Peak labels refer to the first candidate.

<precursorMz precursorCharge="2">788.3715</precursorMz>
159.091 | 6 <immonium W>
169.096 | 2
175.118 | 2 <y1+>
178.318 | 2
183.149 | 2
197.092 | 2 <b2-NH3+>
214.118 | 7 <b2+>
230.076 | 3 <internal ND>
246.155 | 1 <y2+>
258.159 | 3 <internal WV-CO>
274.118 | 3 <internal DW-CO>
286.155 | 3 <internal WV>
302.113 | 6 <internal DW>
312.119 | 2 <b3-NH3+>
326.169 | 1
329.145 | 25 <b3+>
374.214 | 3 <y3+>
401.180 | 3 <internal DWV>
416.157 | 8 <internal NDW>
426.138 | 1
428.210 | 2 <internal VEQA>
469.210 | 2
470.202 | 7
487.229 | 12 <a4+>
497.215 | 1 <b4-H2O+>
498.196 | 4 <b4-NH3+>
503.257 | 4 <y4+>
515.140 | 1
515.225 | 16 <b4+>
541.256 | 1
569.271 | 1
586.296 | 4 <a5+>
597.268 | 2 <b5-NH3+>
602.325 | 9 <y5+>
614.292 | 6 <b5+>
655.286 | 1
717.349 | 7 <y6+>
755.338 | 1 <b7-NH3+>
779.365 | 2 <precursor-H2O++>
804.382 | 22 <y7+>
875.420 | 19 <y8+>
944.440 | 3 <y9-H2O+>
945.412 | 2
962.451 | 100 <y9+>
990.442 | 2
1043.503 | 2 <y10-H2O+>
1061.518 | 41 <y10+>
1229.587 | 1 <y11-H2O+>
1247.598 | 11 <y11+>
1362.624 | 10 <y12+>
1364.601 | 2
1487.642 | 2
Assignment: VNDWVSASDVEQAR (confident)
Mods: none
Chemical formula: C66H102N20O25
Theoretical neutral mass: 1574.7325 Da
Precursor error: -2.6 ppm
Explained intensity: 92%
Backbone bonds with an ion: 12 of 13
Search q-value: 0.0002
Measured neutral mass: 1574.728 Da

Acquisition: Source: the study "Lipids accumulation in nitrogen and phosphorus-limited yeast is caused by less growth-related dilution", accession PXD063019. The study's record names Yarrowia lipolytica and Rhodotorula toruloides. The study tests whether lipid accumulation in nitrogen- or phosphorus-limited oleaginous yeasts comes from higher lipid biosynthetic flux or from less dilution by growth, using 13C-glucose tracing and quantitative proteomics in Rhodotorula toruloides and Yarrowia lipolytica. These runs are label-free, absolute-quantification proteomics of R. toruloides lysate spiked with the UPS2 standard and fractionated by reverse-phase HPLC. Conditions of this sample: strain: IFO0880; material: cells; method: label-free data-dependent acquisition, Orbitrap Fusion Lumos. enzyme=trypsin. Fragment ions were generated by HCD.